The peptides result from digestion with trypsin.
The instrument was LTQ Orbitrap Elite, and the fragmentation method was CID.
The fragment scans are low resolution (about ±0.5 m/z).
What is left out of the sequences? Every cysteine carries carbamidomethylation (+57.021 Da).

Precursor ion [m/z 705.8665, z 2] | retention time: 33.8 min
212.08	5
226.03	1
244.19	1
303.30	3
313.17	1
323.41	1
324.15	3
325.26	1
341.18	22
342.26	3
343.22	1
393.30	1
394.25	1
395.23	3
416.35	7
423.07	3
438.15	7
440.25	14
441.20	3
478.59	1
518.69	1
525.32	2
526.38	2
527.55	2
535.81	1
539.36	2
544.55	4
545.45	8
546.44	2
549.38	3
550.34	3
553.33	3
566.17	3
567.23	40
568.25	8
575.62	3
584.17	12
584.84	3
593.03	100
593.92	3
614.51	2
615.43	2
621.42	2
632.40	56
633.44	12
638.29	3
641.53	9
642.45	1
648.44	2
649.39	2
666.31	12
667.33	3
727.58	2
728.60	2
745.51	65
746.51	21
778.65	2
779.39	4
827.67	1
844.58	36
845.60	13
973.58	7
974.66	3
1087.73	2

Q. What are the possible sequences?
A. {"(-17.03)-QDPNEVISEIKR": "almost certain, 99%"}

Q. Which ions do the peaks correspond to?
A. y2 303.30, b3 324.15, y3 416.35, b4 438.15, y9^2+ 544.55, y4 545.45, y4 isotope 546.44, b5-17 550.34, b5 567.23, b5 isotope 568.25, y10^2+ 593.03, y5 632.40, y5 isotope 633.44, a6 638.29, y11-18^2+ 641.53, b6 666.31, b6 isotope 667.33, y6-18 727.58, y6 745.51, y6 isotope 746.51, b7 779.39, y7 844.58, y7 isotope 845.60, y8 973.58, y8 isotope 974.66